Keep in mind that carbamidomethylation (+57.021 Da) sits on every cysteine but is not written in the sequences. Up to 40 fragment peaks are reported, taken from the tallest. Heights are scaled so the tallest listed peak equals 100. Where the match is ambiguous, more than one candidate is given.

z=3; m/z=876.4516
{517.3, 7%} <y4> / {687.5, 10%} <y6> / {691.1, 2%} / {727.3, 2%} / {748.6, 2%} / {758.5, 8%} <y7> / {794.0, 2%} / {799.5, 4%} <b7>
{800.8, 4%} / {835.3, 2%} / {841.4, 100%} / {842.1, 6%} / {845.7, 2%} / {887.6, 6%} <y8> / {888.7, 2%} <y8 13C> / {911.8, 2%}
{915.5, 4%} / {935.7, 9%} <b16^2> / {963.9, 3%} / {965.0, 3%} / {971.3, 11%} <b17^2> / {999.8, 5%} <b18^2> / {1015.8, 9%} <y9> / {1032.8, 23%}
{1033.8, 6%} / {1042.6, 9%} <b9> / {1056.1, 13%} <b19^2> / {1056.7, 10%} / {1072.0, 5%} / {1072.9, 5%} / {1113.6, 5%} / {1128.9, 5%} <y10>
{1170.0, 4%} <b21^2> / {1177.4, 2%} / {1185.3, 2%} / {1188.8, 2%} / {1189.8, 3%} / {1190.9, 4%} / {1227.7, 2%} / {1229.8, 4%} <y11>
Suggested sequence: RVEESVVN[+0.9840]QGWITLQEAGINLDR
How sure: tentative
Other candidates: RVEESVVNQ[+0.9840]GWITLQEAGINLDR - doubtful
These differ only in where the modification sits.

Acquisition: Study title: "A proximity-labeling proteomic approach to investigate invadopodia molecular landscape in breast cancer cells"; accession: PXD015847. In terms of species, the sample is from Homo sapiens. Conditions of this sample: strain: MDA-MB-231; material: cells; extract: avidin pulldown of biotinylated proteins. The proteins were cleaved with trypsin. For these measurements the instrument was LTQ Orbitrap Velos. Low-resolution MS/MS; allow 0.5 m/z on fragment masses.